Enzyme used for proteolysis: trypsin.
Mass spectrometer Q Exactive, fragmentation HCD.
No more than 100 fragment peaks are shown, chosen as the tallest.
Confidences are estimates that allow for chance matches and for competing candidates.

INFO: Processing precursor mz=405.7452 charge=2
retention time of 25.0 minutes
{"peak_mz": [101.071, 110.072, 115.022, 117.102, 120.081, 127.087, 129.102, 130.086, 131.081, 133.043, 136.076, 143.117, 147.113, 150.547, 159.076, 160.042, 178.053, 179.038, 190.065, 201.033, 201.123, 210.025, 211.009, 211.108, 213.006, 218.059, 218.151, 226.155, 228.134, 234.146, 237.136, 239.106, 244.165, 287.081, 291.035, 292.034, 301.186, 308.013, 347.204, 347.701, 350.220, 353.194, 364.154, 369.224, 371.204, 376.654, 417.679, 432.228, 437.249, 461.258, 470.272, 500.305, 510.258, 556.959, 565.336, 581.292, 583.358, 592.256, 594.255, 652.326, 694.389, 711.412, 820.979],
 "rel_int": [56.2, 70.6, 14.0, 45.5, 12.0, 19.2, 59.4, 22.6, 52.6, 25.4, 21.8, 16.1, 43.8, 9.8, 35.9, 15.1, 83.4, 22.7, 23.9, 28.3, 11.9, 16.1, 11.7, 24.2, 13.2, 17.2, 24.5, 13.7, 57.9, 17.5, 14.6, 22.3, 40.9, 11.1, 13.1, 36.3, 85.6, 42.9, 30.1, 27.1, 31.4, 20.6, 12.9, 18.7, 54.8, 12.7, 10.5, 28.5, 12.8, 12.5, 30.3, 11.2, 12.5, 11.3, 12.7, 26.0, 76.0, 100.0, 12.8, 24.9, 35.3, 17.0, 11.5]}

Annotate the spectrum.
y5	583.36
Imm-H	110.07
y1-H2O	129.10
b2	228.13
Imm-Q	101.07
y3	371.20
y1	147.11
y6-NH3	694.39
int(IVH)	350.22
y4	470.27
y6-H2O 2+	347.20
y6-NH3 2+	347.70
b2-NH3	211.11
y1-NH3	130.09
y3-H2O	353.19
y2	234.15
y6	711.41
int(IVHS)	437.25

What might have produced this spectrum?
VQIVHSK
Confidence: 99%

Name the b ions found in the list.
b2.

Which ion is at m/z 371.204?
m/z 371.204 represents y3, namely the last 3 residues (HSK), charge 1+.